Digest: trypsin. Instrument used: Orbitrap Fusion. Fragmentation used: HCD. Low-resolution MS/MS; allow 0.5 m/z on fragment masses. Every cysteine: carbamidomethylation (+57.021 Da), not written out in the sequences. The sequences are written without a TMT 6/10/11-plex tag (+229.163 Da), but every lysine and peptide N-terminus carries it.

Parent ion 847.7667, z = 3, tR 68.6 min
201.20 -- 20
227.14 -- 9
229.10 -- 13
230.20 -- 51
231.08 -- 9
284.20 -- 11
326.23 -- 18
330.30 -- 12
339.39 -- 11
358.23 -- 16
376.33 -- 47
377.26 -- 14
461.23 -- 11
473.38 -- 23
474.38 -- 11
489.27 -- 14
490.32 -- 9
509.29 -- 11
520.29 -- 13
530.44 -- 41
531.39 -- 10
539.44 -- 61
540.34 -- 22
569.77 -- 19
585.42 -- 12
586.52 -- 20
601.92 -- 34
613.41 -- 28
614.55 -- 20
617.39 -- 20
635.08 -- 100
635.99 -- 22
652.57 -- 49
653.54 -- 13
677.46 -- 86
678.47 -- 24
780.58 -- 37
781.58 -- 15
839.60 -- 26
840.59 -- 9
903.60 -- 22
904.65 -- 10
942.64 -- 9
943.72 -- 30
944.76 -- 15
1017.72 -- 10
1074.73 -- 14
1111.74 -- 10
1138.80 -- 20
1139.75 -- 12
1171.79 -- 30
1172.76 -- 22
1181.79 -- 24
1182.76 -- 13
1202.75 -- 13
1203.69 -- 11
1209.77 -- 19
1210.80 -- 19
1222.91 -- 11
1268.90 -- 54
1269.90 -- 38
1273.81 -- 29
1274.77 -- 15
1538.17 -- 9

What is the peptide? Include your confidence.
ATQM[+15.9949]PEGGQGAPPMYQLYK (confidence 0.99)

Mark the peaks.
y1 (376.33), y1 M+1 (377.26), b3 (530.44), b3 M+1 (531.39), y2 (539.44), y2 M+1 (540.34), y7^2 (586.52), b10^2 (601.92), y8^2 (635.08), y3 (652.57), y3 M+1 (653.54), b4 (677.46), b4 M+1 (678.47), y4 (780.58), y4 M+1 (781.58), b6 (903.60), b6 M+1 (904.65), b7-H2O (942.64), y5 (943.72), y5 M+1 (944.76), b8 (1017.72), y6 (1074.73), y7 (1171.79), y7 M+1 (1172.76), b10 (1202.75), b10 M+1 (1203.69), y8 (1268.90), y8 M+1 (1269.90), b11 (1273.81), b11 M+1 (1274.77)

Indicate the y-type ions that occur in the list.
y1, y2, y3, y4, y5, y6, y7 and y8.

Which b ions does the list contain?
b3, b4, b6, b8, b10 and b11.